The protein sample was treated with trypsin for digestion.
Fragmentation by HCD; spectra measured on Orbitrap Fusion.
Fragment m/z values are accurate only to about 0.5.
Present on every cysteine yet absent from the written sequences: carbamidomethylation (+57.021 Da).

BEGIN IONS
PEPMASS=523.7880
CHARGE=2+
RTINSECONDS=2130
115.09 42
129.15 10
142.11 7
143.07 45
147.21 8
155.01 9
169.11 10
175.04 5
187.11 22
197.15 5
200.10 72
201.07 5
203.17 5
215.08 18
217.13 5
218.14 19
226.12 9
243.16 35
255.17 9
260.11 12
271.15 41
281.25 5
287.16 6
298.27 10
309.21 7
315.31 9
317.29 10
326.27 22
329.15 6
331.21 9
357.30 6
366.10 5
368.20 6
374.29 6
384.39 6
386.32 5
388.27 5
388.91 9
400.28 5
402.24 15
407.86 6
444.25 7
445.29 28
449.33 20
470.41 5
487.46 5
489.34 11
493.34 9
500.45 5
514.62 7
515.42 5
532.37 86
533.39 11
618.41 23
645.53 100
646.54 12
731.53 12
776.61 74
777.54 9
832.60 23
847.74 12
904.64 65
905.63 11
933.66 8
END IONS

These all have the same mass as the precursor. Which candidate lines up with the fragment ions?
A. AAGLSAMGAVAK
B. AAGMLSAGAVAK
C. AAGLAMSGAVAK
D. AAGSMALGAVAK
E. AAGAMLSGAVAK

Choose E, AAGAMLSGAVAK.

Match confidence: almost certain
Fragment matches:
115.09	a2
129.15	y1-H2O
143.07	b2
147.21	y1
200.10	b3
218.14	y2
243.16	a4
271.15	b4
317.29	y3
374.29	a5
384.39	b5-H2O
388.27	y4
388.91	y8++
402.24	b5
445.29	y5
532.37	y6
533.39	y6 isotope
645.53	y7
646.54	y7 isotope
776.61	y8
777.54	y8 isotope
847.74	y9
904.64	y10
905.63	y10 isotope